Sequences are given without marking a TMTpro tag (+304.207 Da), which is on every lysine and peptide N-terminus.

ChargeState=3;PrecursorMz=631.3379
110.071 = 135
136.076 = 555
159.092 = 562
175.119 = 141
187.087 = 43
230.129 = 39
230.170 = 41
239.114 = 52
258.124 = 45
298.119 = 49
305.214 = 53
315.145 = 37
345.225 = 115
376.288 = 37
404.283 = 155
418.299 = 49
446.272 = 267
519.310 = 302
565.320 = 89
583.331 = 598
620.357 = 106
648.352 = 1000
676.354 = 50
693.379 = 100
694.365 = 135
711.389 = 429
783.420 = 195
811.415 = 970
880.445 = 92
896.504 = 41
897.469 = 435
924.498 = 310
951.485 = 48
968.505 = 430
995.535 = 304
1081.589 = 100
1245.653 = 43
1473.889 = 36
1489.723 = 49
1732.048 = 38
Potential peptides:
- VDEYLAWQHTGLR (confidence 0.99)
PTMs: only the fixed ones | Formula: C80[13C]7H131N21[15N]2O24 | Mass error: +0.3 ppm | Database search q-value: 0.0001 | Protein match: Glutathione S-transferase theta-1 (Gstt1, Q64471) | Location: 95-107 | Precursor neutral mass: 1890.992 Da
Fragment assignments: 175.119 (y1), 345.225 (y3), 446.272 (y4), 583.331 (y5), 711.389 (y6), 897.469 (y7), 968.505 (y8), 1081.589 (y9), 404.283 (b1), 519.310 (b2), 648.352 (b3), 811.415 (b4), 924.498 (b5), 995.535 (b6), 565.320 (y5-H2O), 693.379 (y6-H2O), 694.365 (y6-NH3), 880.445 (y7-NH3), 951.485 (y8-NH3), 376.288 (a1), 620.357 (a3), 783.420 (a4), 896.504 (a5), 230.129 (int(AW-CO)), 239.114 (int(HT)), 258.124 (int(AW)), 315.145 (int(WQ)), 110.071 (Imm-H), 136.076 (Imm-Y), 159.092 (Imm-W), 305.214 (whole tag)

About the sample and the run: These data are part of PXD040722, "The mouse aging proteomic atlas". Biological source: Mus musculus. Proteomic atlas of aging across eight mouse tissues (aorta, brain, heart, kidney, liver, lung, gastrocnemius muscle, abdominal skin) from male mice aged 6, 15, 24 and 30 months, with 4 biological replicates per age. Whole-tissue lysates and, for five tissues, a low-soluble protein-enriched fraction were analysed with TMT16plex labelling, so each multiplexed run combines all ages. Recorded for this sample: strain: C57BL/6J; genotype: wild type; mixed in run: ages 6, 15, 24 and 30 months. The proteins were cleaved with trypsin. Note that the instrument was Orbitrap Fusion Lumos.